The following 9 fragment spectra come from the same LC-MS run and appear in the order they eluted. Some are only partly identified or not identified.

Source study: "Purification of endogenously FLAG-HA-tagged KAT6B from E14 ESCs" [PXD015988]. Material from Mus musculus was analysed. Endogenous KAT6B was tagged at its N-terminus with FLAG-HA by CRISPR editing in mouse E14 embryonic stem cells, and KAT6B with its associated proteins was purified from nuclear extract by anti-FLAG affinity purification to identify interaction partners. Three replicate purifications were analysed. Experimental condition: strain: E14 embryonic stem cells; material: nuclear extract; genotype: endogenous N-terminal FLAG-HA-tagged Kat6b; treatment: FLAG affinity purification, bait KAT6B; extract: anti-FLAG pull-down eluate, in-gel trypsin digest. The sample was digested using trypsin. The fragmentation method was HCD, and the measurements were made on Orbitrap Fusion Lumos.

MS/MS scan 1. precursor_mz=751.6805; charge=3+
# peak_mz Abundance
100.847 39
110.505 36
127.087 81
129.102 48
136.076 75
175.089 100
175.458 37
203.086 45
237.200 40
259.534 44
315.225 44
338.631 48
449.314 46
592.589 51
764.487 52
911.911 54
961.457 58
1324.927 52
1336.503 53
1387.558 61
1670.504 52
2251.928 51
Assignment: AMEVDERPTEQYSDIGGLDK
Chance of being right: 0.35
Competing matches: other, 0.65
Neutral mass: 2252.020 Da
Ion assignments:
m/z 129.102: y1-18
m/z 136.076: immonium Y
m/z 175.089: a2
m/z 203.086: b2
m/z 911.911: y16^2+
m/z 961.457: y17^2+

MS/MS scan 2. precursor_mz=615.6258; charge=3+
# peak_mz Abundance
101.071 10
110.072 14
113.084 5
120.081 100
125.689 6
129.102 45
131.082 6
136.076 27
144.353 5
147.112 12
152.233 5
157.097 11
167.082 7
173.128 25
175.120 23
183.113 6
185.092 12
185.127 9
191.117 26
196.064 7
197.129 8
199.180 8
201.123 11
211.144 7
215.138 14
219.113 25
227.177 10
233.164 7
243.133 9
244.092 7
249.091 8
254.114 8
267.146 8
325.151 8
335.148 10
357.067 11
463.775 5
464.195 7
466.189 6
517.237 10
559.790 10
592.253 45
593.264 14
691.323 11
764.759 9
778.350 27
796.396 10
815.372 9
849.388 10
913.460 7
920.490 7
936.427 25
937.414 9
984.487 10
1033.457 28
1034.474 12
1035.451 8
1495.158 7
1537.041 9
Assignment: FASGTFLSPSASVQEC(cam)R as its M+1 isotope
Chance of being right: 0.99
PTMs: carbamidomethylation on C16
Formula: C79H122N22O27S
Neutral mass: 1843.856 Da (M+1 peak)
Ion assignments:
m/z 101.071: immonium Q
m/z 120.081: immonium F
m/z 157.097: internal SP-28
m/z 167.082: internal SP-18
m/z 173.128: internal LS-28
m/z 175.120: y1
m/z 183.113: internal LS-18
m/z 185.092: internal SP
m/z 191.117: a2
m/z 201.123: internal LS
m/z 219.113: b2
m/z 335.148: y2
m/z 464.195: y3
m/z 517.237: y9^2+
m/z 592.253: y4
m/z 593.264: b6-18
m/z 691.323: y5
m/z 778.350: y6
m/z 849.388: y7
m/z 936.427: y8
m/z 1033.457: y9

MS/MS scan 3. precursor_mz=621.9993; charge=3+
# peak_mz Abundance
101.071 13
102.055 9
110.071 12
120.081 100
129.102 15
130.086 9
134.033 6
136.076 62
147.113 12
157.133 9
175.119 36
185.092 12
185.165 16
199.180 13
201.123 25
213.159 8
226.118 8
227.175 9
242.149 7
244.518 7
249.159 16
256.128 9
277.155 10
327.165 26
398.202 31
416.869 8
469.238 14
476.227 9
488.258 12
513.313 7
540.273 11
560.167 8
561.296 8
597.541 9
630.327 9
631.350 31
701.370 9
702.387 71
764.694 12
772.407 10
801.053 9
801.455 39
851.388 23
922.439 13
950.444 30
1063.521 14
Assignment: GFRN(deam)GNFGVLVATNVAAR
Chance of being right: 0.85
Competing matches: other, 0.15
PTMs: deamidation on N4
Formula: C82H130N26O24
Neutral mass: 1862.976 Da
Ion assignments:
m/z 120.081: immonium F
m/z 175.119: y1
m/z 185.165: internal VL-28
m/z 213.159: internal VL
m/z 242.149: internal VAA
m/z 476.227: b4
m/z 631.350: y6
m/z 702.387: y7
m/z 801.455: y8
m/z 950.444: b9
m/z 1063.521: b10

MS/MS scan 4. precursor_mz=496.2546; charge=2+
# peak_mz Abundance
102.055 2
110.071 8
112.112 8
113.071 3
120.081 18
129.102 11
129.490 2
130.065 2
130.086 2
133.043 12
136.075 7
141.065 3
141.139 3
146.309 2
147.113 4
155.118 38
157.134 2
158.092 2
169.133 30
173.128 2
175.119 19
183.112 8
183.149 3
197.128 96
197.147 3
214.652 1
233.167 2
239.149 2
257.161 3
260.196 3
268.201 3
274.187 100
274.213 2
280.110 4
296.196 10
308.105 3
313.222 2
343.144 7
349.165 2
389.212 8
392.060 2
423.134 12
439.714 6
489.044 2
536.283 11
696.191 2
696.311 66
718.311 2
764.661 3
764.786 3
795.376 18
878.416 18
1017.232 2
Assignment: no reliable match
Neutral mass: 990.495 Da

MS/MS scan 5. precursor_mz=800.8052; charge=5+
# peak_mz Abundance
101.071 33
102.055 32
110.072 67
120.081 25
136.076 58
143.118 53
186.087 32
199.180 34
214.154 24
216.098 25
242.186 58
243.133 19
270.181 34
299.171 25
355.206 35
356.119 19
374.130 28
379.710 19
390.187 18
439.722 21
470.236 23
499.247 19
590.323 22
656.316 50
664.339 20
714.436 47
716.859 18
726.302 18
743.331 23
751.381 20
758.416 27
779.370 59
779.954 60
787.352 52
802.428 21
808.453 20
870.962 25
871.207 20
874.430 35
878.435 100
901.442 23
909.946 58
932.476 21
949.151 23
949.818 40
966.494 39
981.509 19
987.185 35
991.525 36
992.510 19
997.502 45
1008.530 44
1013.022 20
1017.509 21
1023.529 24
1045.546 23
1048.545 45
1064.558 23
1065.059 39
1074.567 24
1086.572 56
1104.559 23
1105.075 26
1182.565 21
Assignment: GDNSQQILGQLSSLHN(deam)VYLIASIDHLNAPLMWDHAK
Chance of being right: 0.40
Competing matches: GDNSQQILGQ(deam)LSSLHNVYLIASIDHLNAPLMWDHAK, 0.25; GDNSQQILGQLSSLHNVYLIASIDHLNAPLMWDHAK as its M+1 isotope, 0.15; other, 0.20
Neutral mass: 3998.990 Da
Ion assignments, taking the likeliest candidate:
m/z 101.071: immonium Q
m/z 110.072: immonium H
m/z 136.076: immonium Y
m/z 299.171: internal LGQ
m/z 355.206: y3
m/z 356.119: b4-18
m/z 374.130: b4
m/z 470.236: y4
m/z 499.247: y8^2+
m/z 656.316: y5
m/z 716.859: y12^2+
m/z 726.302: b7-17
m/z 743.331: b7
m/z 787.352: y6
m/z 874.430: y15^2+
m/z 901.442: y16-17^2+
m/z 909.946: y16^2+
m/z 966.494: y17^2+
m/z 987.185: y26^3+
m/z 997.502: y8
m/z 1086.572: y29^3+
m/z 1104.559: y19^2+
m/z 1182.565: y10

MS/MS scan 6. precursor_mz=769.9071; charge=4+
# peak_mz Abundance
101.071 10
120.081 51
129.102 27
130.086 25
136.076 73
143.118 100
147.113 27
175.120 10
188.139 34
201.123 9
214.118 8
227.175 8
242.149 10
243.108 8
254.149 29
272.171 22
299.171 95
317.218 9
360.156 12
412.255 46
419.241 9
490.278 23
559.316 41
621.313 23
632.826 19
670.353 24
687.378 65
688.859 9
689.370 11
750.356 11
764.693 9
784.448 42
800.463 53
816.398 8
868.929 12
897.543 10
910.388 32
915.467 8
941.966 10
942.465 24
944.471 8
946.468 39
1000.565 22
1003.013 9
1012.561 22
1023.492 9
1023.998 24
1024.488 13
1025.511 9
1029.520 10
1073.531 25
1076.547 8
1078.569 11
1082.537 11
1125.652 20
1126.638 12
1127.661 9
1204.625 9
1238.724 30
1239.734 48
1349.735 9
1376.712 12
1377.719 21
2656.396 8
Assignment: TTDKLQEFLQTLKDDDLASLLQNQAVK as its M+1 isotope
Chance of being right: 0.90
PTMs: none
Formula: C134H223N35O47
Neutral mass: 3075.599 Da (M+1 peak)
Ion assignments:
m/z 101.071: immonium Q
m/z 120.081: immonium F
m/z 129.102: y1-18
m/z 130.086: y1-17
m/z 147.113: y1
m/z 299.171: internal QAV
m/z 317.218: y3
m/z 559.316: b5
m/z 670.353: b6-17
m/z 687.378: b6
m/z 800.463: y7
m/z 816.398: b7
m/z 946.468: b16^2+
m/z 1000.565: y9
m/z 1003.013: b17^2+
m/z 1029.520: b18-18^2+
m/z 1073.531: b19-17^2+
m/z 1076.547: b9
m/z 1204.625: b10

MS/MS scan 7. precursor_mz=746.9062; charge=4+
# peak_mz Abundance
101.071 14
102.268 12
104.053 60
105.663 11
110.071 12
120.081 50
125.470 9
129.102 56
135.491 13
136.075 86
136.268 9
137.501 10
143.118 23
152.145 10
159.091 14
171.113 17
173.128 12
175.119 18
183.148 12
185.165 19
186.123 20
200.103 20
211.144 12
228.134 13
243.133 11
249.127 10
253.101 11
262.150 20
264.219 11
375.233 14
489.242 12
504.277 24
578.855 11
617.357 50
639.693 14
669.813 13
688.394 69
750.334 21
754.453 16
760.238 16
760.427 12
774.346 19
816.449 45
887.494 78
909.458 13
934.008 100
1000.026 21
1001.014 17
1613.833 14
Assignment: VLGKPLGLKDC(cam)IIVGGMDMVAQALELSR as its M+1 isotope
Chance of being right: 0.90
PTMs: carbamidomethylation on C11
Formula: C130H227N35O38S3
Neutral mass: 2983.596 Da (M+1 peak)
Ion assignments:
m/z 101.071: immonium Q
m/z 104.053: immonium M
m/z 143.118: internal LG-28
m/z 171.113: internal LG
m/z 175.119: y1
m/z 183.148: internal PL-28
m/z 185.165: a2
m/z 186.123: internal GK
m/z 200.103: internal AQ
m/z 211.144: internal PL
m/z 243.133: internal LE
m/z 262.150: y2
m/z 375.233: y3
m/z 504.277: y4
m/z 617.357: y5
m/z 688.394: y6
m/z 816.449: y7
m/z 887.494: y8
m/z 934.008: b18^2+

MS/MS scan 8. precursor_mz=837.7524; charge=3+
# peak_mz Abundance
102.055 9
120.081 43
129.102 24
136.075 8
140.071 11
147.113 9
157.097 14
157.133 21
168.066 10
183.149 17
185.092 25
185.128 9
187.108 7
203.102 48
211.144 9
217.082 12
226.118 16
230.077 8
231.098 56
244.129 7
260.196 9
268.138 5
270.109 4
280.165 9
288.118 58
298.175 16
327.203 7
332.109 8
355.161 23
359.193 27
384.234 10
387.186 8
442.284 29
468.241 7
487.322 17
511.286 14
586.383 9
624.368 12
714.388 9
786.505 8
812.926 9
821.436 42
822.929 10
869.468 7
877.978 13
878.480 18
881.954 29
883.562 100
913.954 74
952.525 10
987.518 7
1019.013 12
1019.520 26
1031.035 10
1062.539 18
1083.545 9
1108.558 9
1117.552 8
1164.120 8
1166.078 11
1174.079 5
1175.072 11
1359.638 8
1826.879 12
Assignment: TEGVSPIPQEIFEYLM(ox)DRLEK as its M+1 isotope
Chance of being right: 0.90
PTMs: oxidation on M16
Formula: C112H176N26O37S
Neutral mass: 2510.235 Da (M+1 peak)
Ion assignments:
m/z 102.055: immonium E
m/z 120.081: immonium F
m/z 129.102: y1-18
m/z 136.075: immonium Y
m/z 147.113: y1
m/z 203.102: a2
m/z 226.118: internal GVS-18
m/z 231.098: b2
m/z 244.129: internal GVS
m/z 270.109: b3-18
m/z 280.165: internal SPI-18
m/z 288.118: b3
m/z 298.175: internal SPI
m/z 355.161: internal PQE
m/z 359.193: a4
m/z 387.186: b4
m/z 468.241: internal IPQE
m/z 881.954: y14-64^2+
m/z 913.954: y14^2+
m/z 1019.013: y16^2+
m/z 1019.520: y16^2+ iso1
m/z 1062.539: y17^2+
m/z 1083.545: y8
m/z 1174.079: b20-17^2+
m/z 1359.638: y10
m/z 1826.879: y14

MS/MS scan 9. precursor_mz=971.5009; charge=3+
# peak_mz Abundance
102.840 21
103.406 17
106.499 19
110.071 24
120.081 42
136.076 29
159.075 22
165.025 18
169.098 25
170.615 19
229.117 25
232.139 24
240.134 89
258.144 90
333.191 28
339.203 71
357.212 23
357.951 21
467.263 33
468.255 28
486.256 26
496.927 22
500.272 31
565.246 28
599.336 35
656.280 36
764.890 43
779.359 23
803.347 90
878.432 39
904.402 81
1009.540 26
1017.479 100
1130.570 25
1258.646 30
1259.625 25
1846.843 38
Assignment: SAVVELPAAVQPQSFQQILTFC(cam)YTGR as its M+2 isotope
Chance of being right: 0.95
PTMs: carbamidomethylation on C22
Formula: C131H204N34O39S
Neutral mass: 2911.481 Da (M+2 peak)
Ion assignments:
m/z 120.081: immonium F
m/z 136.076: immonium Y
m/z 159.075: b2
m/z 169.098: internal PA
m/z 229.117: internal VE
m/z 232.139: y2
m/z 240.134: b3-18
m/z 258.144: b3
m/z 333.191: y3
m/z 339.203: b4-18
m/z 357.212: b4
m/z 467.263: internal PAAVQ
m/z 486.256: b5
m/z 599.336: b6
m/z 656.280: y5
m/z 803.347: y6
m/z 904.402: y7
m/z 1017.479: y8
m/z 1130.570: y9